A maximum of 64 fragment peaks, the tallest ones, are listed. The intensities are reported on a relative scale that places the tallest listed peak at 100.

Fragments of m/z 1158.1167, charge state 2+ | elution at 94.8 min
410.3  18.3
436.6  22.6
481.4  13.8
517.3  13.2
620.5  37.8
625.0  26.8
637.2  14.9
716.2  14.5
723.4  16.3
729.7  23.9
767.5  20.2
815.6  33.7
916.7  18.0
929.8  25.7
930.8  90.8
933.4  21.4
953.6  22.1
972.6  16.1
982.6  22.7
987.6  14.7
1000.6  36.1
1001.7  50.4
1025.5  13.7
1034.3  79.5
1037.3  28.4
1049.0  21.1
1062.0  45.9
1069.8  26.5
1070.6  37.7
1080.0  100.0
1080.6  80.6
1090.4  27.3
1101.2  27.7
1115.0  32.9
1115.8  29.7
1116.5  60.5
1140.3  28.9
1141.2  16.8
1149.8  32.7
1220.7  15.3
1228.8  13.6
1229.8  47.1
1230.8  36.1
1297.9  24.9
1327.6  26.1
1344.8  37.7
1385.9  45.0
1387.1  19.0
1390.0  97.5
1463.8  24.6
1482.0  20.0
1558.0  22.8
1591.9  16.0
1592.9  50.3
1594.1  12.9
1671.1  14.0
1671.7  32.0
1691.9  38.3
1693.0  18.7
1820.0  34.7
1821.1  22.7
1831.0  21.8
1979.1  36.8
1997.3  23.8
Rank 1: GVPQIEVTFDIDAN(deam)GILNVTAK, 90%
Calculated mass: 2314.2056 Da
Explained intensity: 40%
Backbone bonds with an ion: 12 of 21
Precursor neutral mass: 2314.219 Da
Assigned peaks:
  723.4 b7+
  815.6 y8+
  930.8 y9+
  953.6 b9-H2O+
  1001.7 y10+
  1069.8 b10-NH3+
  1080.0 y20++
  1116.5 y11+
  1229.8 y12+
  1230.8 y12+ isotope
  1297.9 b12-NH3+
  1344.8 y13+
  1385.9 b13+
  1558.0 b15+
  1592.9 y15+
  1594.1 y15+ isotope
  1671.1 b16+
  1691.9 y16+
  1693.0 y16+ isotope
  1979.1 b19-H2O+
  1997.3 b19+

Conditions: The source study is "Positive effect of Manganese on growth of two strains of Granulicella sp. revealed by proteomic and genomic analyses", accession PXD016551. The material is from Granulicella sp. The protein sample was treated with trypsin for digestion. Run on LTQ Orbitrap Velos, fragmented with CID. Fragment masses are of low resolution, good to about 0.5 m/z.